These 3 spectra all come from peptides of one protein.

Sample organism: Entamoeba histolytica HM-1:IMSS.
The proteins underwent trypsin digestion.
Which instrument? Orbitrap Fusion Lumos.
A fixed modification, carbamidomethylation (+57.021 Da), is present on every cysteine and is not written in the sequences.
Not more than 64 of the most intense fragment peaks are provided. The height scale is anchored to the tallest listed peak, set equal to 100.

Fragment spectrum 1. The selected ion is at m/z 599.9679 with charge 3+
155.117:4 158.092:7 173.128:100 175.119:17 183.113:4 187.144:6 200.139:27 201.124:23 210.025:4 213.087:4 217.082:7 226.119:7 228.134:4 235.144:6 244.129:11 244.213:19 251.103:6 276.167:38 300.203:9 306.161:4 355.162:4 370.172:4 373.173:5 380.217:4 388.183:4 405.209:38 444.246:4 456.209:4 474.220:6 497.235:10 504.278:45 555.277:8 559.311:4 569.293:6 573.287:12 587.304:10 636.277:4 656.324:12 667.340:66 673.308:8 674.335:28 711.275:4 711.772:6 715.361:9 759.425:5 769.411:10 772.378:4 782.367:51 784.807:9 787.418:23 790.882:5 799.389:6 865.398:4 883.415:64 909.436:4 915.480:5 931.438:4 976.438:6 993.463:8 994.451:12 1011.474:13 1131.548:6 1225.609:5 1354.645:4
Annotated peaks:
- 175.119: y1 +R
- 276.167: y2 +T
- 405.209: y3 +E
- 504.278: y4 +V
- 667.340: y5 +Y
- 782.367: y6 +D
- 883.415: y7 +T
- 1011.474: y8 +Q
- 1225.609: y10 +TL
- 1354.645: y11 +E
- 799.389: y13^2+ +DK
- 201.124: b2 +SL
- 444.246: b4 +DK
- 573.287: b5 +E
- 674.335: b6 +T
- 787.418: b7 +L
- 915.480: b8 +Q
- 1131.548: b10 +TD
- 158.092: y1-17
- 388.183: y3-17
- 244.129: y4-17^2+
- 865.398: y7-18
- 993.463: y8-18
- 994.451: y8-17
- 497.235: y8-18^2+
- 790.882: y13-17^2+
- 183.113: b2-18
- 555.277: b5-18
- 656.324: b6-18
- 769.411: b7-18
- 173.128: a2
- 759.425: a7
- 217.082: int. TD
- 355.162: int. DKE-18
- 373.173: int. DKE
- 474.220: int. DKET
Peptide call: SLDKETLQTDYVETR (near certain, 99%)

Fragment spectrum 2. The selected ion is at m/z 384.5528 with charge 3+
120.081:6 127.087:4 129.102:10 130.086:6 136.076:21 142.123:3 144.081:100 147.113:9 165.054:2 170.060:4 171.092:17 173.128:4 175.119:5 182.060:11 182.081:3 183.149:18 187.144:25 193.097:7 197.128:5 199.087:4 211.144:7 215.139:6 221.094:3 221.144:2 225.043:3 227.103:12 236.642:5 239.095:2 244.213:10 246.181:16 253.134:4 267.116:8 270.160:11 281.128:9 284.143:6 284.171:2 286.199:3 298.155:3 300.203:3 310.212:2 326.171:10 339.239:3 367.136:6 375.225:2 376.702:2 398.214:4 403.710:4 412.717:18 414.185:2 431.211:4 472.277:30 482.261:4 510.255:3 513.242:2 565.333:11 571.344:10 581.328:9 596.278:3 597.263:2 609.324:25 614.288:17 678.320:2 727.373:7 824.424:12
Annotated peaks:
- 147.113: y1 +K
- 284.171: y2 +H
- 398.214: y3 +N
- 513.242: y4 +D
- 614.288: y5 +T
- 727.373: y6 +I
- 824.424: y7 +P
- 412.717: y7^2+
- 215.139: b2 +IT
- 129.102: y1-18
- 130.086: y1-17
- 596.278: y5-18
- 597.263: y5-17
- 403.710: y7-18^2+
- 197.128: b2-18
- 310.212: b3-18
- 187.144: a2
- 367.136: int. DNH
- 678.320: int. PITDNH
Peptide call: ITIPITDNHK (near certain, 99%)

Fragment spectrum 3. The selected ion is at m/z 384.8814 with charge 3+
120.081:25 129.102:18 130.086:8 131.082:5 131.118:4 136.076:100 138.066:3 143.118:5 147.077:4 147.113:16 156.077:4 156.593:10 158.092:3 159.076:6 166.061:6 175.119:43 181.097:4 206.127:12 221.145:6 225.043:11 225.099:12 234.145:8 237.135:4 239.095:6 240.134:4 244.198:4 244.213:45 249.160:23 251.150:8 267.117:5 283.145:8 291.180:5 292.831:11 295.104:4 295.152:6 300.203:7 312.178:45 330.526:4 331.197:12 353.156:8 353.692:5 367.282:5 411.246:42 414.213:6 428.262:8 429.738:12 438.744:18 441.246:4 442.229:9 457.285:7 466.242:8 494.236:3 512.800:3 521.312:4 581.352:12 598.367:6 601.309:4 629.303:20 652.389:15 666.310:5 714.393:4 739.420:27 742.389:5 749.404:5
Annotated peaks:
- 175.119: y1 +R
- 312.178: y2 +H
- 156.593: y2^2+
- 411.246: y3 +V
- 206.127: y3^2+
- 581.352: y5 +GI
- 291.180: y5^2+
- 652.389: y6 +A
- 739.420: y7 +S
- 438.744: y8^2+ +H
- 292.831: y8^3+
- 330.526: y9^3+ +L
- 414.213: b3 +YLH
- 629.303: b6 +SAG
- 742.389: b7 +I
- 158.092: y1-17
- 295.152: y2-17
- 429.738: y8-18^2+
- 249.160: a2
- 601.309: a6
- 714.393: a7
- 131.082: int. SA-28
- 159.076: int. SA
- 225.099: int. HS
- 237.135: int. VH
- 251.150: int. LH
- 353.156: int. HSAG
- 136.076: imm. Y
Peptide call: YLHSAGIVHR (near certain, 99%)

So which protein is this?
Mitogen-activated protein kinase (EHI_073650, A0A8U0WPV9).

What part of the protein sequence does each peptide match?
YLHSAGIVHR (136-145), SLDKETLQTDYVETR (170-184), ITIPITDNHK (322-331).

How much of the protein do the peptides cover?
They account for 35 of the protein's 352 residues (10%).